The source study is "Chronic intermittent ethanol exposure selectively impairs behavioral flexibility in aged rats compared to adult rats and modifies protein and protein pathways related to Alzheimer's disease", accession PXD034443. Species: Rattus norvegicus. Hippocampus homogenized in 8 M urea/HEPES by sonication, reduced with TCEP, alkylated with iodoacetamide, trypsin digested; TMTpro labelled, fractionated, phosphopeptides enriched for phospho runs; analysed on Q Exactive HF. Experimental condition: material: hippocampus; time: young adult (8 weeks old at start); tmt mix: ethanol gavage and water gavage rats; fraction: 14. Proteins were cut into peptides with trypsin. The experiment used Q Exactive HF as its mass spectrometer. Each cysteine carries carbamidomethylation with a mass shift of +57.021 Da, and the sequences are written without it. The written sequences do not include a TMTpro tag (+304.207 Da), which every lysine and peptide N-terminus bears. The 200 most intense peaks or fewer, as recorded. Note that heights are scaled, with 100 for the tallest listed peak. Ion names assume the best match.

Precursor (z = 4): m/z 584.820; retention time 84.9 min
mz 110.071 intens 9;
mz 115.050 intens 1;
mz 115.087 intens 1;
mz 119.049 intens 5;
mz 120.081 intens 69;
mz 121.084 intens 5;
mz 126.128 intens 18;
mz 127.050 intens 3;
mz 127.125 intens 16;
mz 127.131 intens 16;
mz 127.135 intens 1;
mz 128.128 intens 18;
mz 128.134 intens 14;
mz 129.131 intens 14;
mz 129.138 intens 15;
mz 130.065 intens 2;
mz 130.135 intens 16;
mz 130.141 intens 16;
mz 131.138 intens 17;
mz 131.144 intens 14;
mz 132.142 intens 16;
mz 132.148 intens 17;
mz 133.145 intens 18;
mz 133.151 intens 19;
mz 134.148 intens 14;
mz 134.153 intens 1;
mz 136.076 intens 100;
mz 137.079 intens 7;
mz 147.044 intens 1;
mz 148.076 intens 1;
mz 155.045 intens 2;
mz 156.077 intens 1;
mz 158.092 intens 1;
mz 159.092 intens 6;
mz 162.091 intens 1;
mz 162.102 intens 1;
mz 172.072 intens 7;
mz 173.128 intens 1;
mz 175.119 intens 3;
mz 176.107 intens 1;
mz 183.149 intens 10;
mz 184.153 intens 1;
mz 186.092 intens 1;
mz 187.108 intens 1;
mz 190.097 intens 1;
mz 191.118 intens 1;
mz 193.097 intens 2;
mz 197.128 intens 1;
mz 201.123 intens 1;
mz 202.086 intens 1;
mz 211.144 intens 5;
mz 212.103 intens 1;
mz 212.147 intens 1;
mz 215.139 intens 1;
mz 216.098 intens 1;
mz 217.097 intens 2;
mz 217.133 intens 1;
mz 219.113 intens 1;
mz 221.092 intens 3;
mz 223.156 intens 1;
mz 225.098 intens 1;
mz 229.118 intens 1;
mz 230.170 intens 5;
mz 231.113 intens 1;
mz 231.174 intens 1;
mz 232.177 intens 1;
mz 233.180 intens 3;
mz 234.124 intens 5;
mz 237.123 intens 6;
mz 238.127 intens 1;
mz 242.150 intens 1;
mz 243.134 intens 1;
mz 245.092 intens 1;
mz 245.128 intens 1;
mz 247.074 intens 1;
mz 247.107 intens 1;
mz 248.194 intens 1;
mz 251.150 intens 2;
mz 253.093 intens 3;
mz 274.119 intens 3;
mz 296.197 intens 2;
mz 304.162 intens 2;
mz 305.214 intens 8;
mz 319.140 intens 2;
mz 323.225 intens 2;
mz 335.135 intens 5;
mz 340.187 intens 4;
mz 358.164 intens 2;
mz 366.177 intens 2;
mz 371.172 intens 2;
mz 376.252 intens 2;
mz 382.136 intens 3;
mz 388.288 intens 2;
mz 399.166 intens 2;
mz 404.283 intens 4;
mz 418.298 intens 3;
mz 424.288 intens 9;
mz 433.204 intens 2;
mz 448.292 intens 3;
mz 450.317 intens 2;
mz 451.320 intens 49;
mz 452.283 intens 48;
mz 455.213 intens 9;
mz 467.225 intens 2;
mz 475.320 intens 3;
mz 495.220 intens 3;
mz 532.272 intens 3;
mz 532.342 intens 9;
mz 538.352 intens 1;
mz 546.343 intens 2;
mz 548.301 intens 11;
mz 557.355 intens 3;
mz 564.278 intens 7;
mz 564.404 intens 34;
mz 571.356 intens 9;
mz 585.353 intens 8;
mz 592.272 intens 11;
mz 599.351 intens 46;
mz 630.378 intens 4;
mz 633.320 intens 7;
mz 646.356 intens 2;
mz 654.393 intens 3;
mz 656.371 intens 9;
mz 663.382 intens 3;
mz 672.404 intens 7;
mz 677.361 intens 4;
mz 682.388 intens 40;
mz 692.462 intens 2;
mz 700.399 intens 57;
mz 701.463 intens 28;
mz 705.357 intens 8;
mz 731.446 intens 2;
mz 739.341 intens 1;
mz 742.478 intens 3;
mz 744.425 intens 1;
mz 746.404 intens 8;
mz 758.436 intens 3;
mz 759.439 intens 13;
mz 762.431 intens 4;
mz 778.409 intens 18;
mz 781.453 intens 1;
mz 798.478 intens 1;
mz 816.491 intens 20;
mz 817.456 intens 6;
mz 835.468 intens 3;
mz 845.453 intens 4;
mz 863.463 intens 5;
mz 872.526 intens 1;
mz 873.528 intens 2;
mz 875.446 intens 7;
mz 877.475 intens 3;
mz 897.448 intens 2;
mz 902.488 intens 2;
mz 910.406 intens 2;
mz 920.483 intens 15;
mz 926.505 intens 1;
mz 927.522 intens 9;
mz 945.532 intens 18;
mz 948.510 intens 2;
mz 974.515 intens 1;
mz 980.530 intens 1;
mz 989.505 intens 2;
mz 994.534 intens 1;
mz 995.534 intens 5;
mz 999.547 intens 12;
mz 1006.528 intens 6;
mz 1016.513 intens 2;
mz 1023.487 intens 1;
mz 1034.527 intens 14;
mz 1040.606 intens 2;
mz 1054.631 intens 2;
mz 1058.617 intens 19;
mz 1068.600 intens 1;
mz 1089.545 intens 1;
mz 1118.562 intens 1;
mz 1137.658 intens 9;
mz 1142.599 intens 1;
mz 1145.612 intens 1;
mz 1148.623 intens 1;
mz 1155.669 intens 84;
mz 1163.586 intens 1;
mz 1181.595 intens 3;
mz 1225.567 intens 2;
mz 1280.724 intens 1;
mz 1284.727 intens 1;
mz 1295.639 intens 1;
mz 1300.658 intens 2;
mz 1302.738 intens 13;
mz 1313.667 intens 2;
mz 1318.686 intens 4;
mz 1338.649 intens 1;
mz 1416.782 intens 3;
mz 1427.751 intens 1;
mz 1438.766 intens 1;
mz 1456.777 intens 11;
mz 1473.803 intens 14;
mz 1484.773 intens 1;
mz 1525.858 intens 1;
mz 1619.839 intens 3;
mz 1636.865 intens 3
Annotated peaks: 110.07 [immonium H], 120.08 [immonium F], 121.08 [immonium F isotope], 126.13 [reporter], 127.13 [reporter], 127.13 [reporter], 127.14 [reporter], 128.13 [reporter], 128.13 [reporter], 129.13 [reporter], 129.14 [reporter], 130.14 [reporter], 130.14 [reporter], 131.14 [reporter], 131.14 [reporter], 132.14 [reporter], 132.15 [reporter], 133.15 [reporter], 133.15 [reporter], 134.15 [reporter], 134.15 [reporter], 136.08 [immonium Y], 137.08 [immonium Y isotope], 172.07 [int GN], 183.15 [int PL-CO], 184.15 [int PL-CO isotope], 193.10 [int YG-CO], 211.14 [int PL], 212.15 [int PL isotope], 215.14 [int LE-CO], 217.13 [int FP-CO], 221.09 [int YG], 223.16 [int HL-CO], 225.10 [int DH-CO], 243.13 [int LE], 245.13 [int FP], 251.15 [int HL], 253.09 [int DH], 305.21 [intact tag], 319.14 [int GNF], 335.14 [int YGN], 340.19 [int PLE], 366.18 [int DHL], 382.14 [int EDH], 424.29 [a1], 451.32 [y1], 452.28 [b1], 455.21 [int PLED], 495.22 [int LEDH], 564.40 [y2], 571.36 [a2], 592.27 [int PLEDH], 599.35 [b2], 672.40 [a3], 682.39 [b3-H2O], 700.40 [b3], 701.46 [y3], 705.36 [int PLEDHL], 798.48 [y4-H2O], 816.49 [y4], 835.47 [a4], 845.45 [b4-H2O], 863.46 [b4], 920.48 [b5], 927.52 [y5-H2O], 945.53 [y5], 1006.53 [a6], 1016.51 [b6-H2O], 1034.53 [b6], 1040.61 [y6-H2O], 1058.62 [y6], 1137.66 [y7-H2O], 1155.67 [y7], 1163.59 [b7-H2O], 1181.60 [b7], 1284.73 [y8-H2O], 1302.74 [y8], 1416.78 [y9], 1456.78 [y10-NH3], 1473.80 [y10], 1619.84 [y11-NH3], 1636.87 [y11]
Assignment: FFTYGNFPLEDHLK (99%)
Molecular formula: C100[13C]14H164N20[15N]4O28
Calculated monoisotopic mass: 2335.2498 Da
Intensity explained: 79%
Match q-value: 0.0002
From protein: Presequence protease, mitochondrial (Pitrm1, A0A0G2K6D5)
Location: 264-277
Measured neutral mass: 2335.251 Da
Order not shown by the fragments: none